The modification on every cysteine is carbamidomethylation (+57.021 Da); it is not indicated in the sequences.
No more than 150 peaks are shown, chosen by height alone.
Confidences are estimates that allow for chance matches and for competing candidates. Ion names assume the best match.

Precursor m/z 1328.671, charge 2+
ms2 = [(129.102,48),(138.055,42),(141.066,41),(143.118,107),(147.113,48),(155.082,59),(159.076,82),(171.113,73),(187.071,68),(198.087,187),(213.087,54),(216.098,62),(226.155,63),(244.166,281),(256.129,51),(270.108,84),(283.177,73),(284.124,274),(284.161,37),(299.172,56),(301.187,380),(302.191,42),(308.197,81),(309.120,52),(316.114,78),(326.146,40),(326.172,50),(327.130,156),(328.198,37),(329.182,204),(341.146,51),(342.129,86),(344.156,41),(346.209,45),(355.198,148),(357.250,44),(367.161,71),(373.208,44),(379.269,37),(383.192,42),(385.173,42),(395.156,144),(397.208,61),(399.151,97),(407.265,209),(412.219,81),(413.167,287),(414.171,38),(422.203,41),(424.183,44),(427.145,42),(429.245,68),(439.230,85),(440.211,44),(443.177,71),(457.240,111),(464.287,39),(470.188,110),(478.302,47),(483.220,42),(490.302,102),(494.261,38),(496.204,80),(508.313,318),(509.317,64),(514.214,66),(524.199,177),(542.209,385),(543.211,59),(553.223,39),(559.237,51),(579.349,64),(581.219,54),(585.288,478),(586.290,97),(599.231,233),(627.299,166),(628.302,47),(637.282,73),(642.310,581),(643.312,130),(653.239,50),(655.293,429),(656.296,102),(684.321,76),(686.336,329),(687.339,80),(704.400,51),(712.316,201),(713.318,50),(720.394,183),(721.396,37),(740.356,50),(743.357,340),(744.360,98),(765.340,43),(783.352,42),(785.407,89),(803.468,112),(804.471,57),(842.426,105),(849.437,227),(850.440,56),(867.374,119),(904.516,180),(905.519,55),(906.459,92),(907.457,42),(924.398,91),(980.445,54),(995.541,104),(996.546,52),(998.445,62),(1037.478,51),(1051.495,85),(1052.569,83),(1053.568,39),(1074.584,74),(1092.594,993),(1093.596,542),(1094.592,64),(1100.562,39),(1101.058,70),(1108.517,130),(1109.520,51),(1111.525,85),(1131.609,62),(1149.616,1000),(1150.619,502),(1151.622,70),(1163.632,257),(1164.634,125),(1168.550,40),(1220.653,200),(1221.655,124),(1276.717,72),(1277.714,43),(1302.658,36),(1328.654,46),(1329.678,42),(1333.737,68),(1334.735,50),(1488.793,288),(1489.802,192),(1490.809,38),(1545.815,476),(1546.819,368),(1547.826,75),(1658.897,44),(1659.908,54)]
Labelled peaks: 301.187 is y3, 642.310 is y6, 743.357 is y7, 842.426 is y8, 1052.569 is y10, 1149.616 is y11, 1220.653 is y12, 1333.737 is y13, 1545.815 is y15, 1658.897 is y16, 1100.562 is y21^2, 159.076 is b2, 216.098 is b3, 329.182 is b4, 457.240 is b5, 740.356 is b8, 998.445 is b10, 1111.525 is b11, 283.177 is y3-18, 284.161 is y3-17, 412.219 is y4-18, 1131.609 is y11-18, 141.066 is b2-18, 198.087 is b3-18, 439.230 is b5-18, 440.211 is b5-17, 429.245 is a5, 284.124 is internal PGE, 299.172 is internal GLQ, 308.197 is internal PPL, 316.114 is internal GEE, 326.172 is internal LPD, 342.129 is internal PDE, 355.198 is internal EPK, 397.208 is internal PDIA, 407.265 is internal PPLV, 413.167 is internal PGEE, 443.177 is internal TPDE, 494.261 is internal PDIAP, 508.313 is internal PPLVT, 542.209 is internal PGEEE, 655.293 is internal PGEEEL, 302.191 is y3 iso1, 414.171 is internal PGEE iso1, 509.317 is internal PPLVT iso1, 543.211 is internal PGEEE iso1, 643.312 is y6 iso1, 656.296 is internal PGEEEL iso1, 744.360 is y7 iso1, 1053.568 is y10 iso1, 1101.058 is y21^2 iso1, 1150.619 is y11 iso1, 1151.622 is y11 iso2, 1221.655 is y12 iso1, 1334.735 is y13 iso1, 1546.819 is y15 iso1, 1547.826 is y15 iso2, 1659.908 is y16 iso1
Best candidate: GTGLQPGEEELPDIAPPLVTPDEPKG
Assignment confidence: 99%
PTMs: none | Elemental formula: C117H186N28O42 | Intensity explained: 49% | Cleavages seen: 15 of 25 | Organism: Homo sapiens | Observed mass: 2655.327 Da

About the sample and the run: Material from Homo sapiens was analysed. Sample details: clinical group: histologically normal; time: fetal; material: testis; extract: SDS-PAGE gel protein fractionation; method: gel fractionation, LTQ Orbitrap Velos; fraction: 05. For these spectra the fragmentation method was HCD.